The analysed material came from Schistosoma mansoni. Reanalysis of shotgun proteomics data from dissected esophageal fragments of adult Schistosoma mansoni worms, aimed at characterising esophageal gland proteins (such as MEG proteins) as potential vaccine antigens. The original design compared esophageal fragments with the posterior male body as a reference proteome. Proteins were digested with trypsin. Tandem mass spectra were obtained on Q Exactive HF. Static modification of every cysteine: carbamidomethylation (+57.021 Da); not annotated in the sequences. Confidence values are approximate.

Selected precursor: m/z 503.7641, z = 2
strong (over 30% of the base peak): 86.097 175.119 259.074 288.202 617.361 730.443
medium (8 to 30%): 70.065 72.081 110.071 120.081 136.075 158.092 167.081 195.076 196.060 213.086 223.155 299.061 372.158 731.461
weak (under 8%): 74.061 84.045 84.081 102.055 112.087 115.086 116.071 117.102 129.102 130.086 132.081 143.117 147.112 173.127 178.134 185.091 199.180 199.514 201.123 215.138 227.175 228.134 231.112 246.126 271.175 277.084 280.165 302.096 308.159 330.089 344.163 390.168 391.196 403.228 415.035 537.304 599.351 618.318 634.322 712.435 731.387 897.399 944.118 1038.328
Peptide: EM[Oxidation]LLTDIR
Reliability: high, 99%
Elemental formula: C42H75N11O15S
Theoretical neutral mass: 1005.5165 Da
Intensity explained: 61%
Bond coverage: 5 of 7
Protein match: Eukaryotic translation initiation factor 2 subunit 1 (Q95W35)
Species: Schistosoma mansoni
Measured neutral mass: 1005.514 Da
Stretches of unproven order: E1-M2, L4-T5
Annotated peaks:
288.202  y2
86.097  imm. L/I
730.443  y6
617.361  y5
259.074  b2-H2O
175.119  y1
158.092  y1-NH3
372.158  b3-H2O
213.086  b2-CH4SO
277.084  b2
102.055  a1
403.228  y3
199.180  LL-CO internal
84.045  imm. E-H2O
390.168  b3
712.435  y6-H2O
227.175  LL internal
271.175  y2-NH3
112.087  imm. R-NH3
215.138  LT internal
74.061  imm. T
599.351  y5-H2O